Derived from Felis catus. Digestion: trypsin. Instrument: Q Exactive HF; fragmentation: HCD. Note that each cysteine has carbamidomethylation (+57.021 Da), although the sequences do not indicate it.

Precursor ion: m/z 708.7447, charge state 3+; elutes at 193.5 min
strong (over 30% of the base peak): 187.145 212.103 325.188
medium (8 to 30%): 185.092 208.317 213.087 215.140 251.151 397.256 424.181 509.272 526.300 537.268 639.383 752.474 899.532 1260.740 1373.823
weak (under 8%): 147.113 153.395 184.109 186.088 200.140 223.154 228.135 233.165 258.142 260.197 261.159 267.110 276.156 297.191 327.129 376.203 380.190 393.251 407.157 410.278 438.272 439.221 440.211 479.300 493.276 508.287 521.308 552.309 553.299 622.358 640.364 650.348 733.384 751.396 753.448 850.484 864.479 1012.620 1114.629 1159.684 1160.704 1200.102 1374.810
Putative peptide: TLPDPNLITFLFLLEHLK (prob. 99%)
PTMs: none | Calculated monoisotopic mass: 2123.2031 Da | Error: +4.3 ppm | Intensity explained: 87% | Backbone bonds with an ion: 12 of 17 | Taxon: Felis catus | Measured neutral mass: 2123.212 Da | Order not shown by the fragments: T1-L2, P3-L7
Fragment matches:
147.11 y1
260.20 y2
397.26 y3
526.30 y4
639.38 y5
752.47 y6
899.53 y7
1012.62 y8
1159.68 y9
1260.74 y10
1373.82 y11
215.14 b2
751.40 b7
864.48 b8
508.29 y4-18
509.27 y4-17
622.36 y5-17
733.38 b7-18
187.15 a2
184.11 internal PN-28
185.09 internal PD-28
200.14 internal NL-28
212.10 internal PN
213.09 internal PD
223.15 internal HL-28
228.14 internal NL
233.17 internal FL-28
251.15 internal HL
261.16 internal FL
267.11 internal EH
325.19 internal PNL
327.13 internal DPN
380.19 internal LEH
424.18 internal PDPN
438.27 internal PNLI
493.28 internal LLEH
537.27 internal PDPNL
650.35 internal PDPNLI